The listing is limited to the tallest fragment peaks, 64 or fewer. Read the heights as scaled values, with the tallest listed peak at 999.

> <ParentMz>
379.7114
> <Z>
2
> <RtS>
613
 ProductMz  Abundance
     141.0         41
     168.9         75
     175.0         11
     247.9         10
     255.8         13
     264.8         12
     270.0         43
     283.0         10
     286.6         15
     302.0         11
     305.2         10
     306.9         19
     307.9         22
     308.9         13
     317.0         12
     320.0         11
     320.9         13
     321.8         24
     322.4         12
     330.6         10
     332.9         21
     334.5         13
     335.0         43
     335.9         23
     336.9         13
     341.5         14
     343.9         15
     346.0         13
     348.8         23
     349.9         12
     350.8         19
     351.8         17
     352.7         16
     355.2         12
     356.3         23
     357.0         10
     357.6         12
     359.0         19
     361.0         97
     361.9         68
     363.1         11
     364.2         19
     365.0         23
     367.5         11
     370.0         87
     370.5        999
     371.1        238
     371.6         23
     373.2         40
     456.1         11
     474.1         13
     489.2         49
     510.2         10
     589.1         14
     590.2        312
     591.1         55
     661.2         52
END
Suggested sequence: PATGERK
P(correct): 0.40
Competing matches: PATEGKR, probability 0.15
Precursor neutral mass: 757.408 Da
Assignments under the best match:
  141.0 a(2)+
  168.9 b(2)+
  270.0 b(3)+
  370.5 prec-H2O++
  489.2 y(4)+
  590.2 y(5)+
  591.1 y(5)+ 13C
  661.2 y(6)+

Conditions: The sample was sourced from Homo sapiens. Digestion: trypsin. Instrument for these spectra: LTQ Orbitrap Velos. The fragment scans are low resolution (about ±0.5 m/z).